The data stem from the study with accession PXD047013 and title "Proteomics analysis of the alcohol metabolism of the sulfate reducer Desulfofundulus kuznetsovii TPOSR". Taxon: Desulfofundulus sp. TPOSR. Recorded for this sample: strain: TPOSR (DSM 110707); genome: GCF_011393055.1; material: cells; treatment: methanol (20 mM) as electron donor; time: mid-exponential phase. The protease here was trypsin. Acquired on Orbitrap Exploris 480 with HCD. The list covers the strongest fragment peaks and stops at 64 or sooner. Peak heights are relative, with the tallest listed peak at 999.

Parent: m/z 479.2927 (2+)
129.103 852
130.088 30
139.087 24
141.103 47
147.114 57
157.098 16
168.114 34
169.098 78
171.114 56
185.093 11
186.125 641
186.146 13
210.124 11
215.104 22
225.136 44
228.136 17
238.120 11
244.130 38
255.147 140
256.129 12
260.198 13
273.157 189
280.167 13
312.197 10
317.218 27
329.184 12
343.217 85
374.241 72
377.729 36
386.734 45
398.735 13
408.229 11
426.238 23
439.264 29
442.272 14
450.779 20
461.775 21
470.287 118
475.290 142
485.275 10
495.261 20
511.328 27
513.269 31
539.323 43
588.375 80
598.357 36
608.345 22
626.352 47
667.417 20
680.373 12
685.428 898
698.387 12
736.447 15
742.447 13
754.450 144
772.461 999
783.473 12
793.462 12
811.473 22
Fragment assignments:
147.114  y1 +K
260.198  y2 +I
317.218  y3 +G
374.241  y4 +G
475.290  y5 +T
588.375  y6 +L
685.428  y7 +P
343.217  y7^2+
772.461  y8 +S
386.734  y8^2+
450.779  y9^2+ +K
186.125  b2 +GK
273.157  b3 +S
698.387  b8
811.473  b9 +I
129.103  y1-18
130.088  y1-17
667.417  y7-18
754.450  y8-18
377.729  y8-18^2+
442.272  y9-17^2+
168.114  b2-18
169.098  b2-17
255.147  b3-18
256.129  b3-17
680.373  b8-18
793.462  b9-18
783.473  a9
470.287  prec-18^2+
157.098  internal SP-28
171.114  internal GI
185.093  internal SP
228.136  internal GGI
329.184  internal LTGG
426.238  internal PLTGG
539.323  internal PLTGGI
Sequence: GKSPLTGGIK
ID confidence: almost certain, 99%
PTMs: none; Formula: C42H76N12O13; Mass error: +5.6 ppm; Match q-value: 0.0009; Neutral mass: 956.571 Da; Cleavage: one end was not made by the enzyme